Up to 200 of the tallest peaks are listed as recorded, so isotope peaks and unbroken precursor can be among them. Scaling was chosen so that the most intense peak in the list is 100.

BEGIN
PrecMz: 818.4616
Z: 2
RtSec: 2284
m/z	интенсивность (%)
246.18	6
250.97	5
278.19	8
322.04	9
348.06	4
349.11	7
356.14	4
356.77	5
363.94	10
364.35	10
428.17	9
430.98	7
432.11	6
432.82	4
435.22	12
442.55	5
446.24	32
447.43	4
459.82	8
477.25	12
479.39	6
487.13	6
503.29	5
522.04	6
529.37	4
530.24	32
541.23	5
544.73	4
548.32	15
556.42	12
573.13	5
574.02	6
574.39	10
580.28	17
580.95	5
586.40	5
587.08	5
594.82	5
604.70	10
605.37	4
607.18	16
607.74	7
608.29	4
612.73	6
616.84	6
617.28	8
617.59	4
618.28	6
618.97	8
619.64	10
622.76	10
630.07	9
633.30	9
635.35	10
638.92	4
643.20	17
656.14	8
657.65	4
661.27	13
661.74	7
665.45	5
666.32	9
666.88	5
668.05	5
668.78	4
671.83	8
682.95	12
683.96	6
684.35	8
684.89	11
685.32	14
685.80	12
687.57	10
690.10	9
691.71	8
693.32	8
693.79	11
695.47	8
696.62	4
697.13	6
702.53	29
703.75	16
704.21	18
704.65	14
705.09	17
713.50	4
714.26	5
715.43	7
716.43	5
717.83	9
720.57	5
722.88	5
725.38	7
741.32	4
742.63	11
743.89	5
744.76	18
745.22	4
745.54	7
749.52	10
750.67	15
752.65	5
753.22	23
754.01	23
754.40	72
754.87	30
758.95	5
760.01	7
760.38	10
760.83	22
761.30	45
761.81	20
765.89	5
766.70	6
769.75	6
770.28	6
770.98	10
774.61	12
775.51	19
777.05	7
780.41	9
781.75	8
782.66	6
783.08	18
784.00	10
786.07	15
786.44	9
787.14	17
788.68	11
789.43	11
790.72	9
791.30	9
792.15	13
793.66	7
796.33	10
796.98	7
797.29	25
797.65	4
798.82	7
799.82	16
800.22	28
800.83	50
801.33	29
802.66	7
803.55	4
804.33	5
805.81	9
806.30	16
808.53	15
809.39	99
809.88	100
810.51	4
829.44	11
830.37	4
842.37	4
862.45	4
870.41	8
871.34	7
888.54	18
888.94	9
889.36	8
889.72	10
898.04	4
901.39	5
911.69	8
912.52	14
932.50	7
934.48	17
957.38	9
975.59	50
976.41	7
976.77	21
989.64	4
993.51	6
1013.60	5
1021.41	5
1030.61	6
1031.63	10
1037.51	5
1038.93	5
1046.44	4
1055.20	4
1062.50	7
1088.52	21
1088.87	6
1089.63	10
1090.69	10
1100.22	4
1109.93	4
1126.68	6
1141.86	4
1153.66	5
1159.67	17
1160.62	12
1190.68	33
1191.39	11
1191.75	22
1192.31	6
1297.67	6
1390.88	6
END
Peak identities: 278.19 y2 | 446.24 y4 | 574.39 y5 | 702.53 y6 | 888.54 y8 | 975.59 y9 | 1088.52 y10 | 1159.67 y11 | 364.35 b3 | 477.25 b4 | 548.32 b5 | 661.27 b6 | 934.48 b9 | 1190.68 b11 | 530.24 b5-H2O | 809.88 prec-H2O++ | 447.43 y4 isotope | 976.41 y9 isotope | 1160.62 y11 isotope
Proposed sequence: SYLIAISGEKKPAMK 99%
PTMs: none
Calculated mass: 1634.9066 Da
Precursor mass error: +1.3 ppm
Share of listed intensity explained: 19%
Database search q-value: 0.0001
Neutral mass: 1634.909 Da
Residues whose order the peaks leave open: S1-L3, G8-E9, P12-A13, M14-K15

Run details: Source organism: Arabidopsis thaliana. The study searches for proteins interacting with ARGONAUTE 1 (AGO1) in Arabidopsis seedlings grown under copper deficiency or copper sufficiency. Twin-Strep-tagged AGO1 complexes from independent transgenic lines were affinity purified and identified by tandem MS, with a TST-GFP line as a control for nonspecific binding. Proteolysis: trypsin. Setup: Orbitrap Fusion, CID. Fragment tolerance: 0.5 m/z.